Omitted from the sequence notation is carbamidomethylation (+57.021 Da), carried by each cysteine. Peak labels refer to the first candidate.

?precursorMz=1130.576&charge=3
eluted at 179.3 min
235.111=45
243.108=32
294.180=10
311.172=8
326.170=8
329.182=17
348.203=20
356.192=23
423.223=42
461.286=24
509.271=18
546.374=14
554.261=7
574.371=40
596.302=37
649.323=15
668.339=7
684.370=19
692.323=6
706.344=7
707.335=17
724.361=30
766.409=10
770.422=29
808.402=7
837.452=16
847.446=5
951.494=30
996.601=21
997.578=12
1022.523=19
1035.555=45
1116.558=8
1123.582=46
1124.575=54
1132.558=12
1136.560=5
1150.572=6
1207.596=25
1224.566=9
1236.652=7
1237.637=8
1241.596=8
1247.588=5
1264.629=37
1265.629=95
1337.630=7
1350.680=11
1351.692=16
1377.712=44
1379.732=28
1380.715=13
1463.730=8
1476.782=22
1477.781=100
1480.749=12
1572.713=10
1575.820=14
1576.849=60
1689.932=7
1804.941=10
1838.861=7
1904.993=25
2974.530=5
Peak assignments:
1124.58: p-H2O^3+
1123.58: y10
423.22: PPLD internal
574.37: b5
596.30: y5
951.49: y8
724.36: y6
461.29: b4
996.60: b9
348.20: LPH internal
1022.52: y9
509.27: y4
329.18: NIT internal
707.34: y6-NH3
1351.69: y12 isotope
837.45: y7
649.32: PPLDPE internal
546.37: a5
1575.82: y14-NH3
1350.68: y12
294.18: y2
311.17: NIT-H2O internal
326.17: PLD internal
706.34: y6-H2O
1236.65: y11
Ranking:
1. LLPHLPPLDPESASTNDLENITANIQSSQFK (fairly high, 90%)
Formula: C149H237N39O51 | Monoisotopic mass: 3388.7151 Da | Matched intensity: 40% | Protein: RPN13_C domain-containing protein (A0A5K4FC42) | Taxon: Schistosoma mansoni | Neutral mass: 3388.706 Da | Order not fixed by the main ion series: L1-H4, P6-D9, P10-E19, S28-Q29, F30-K31
Likely interfering peptide: NQITNLVVIGGDGSLTGANLFR/2 at m/z 1130.11, with b2 243.11, b3 356.19, b6 684.37, y10 1035.56, y13 1264.63, y14 1377.71, y15 1476.78

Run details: The sample was taken from Schistosoma mansoni. The sample: material: male head; time: adult, 45 days after mouse infection; sex: male. The digesting enzyme was trypsin.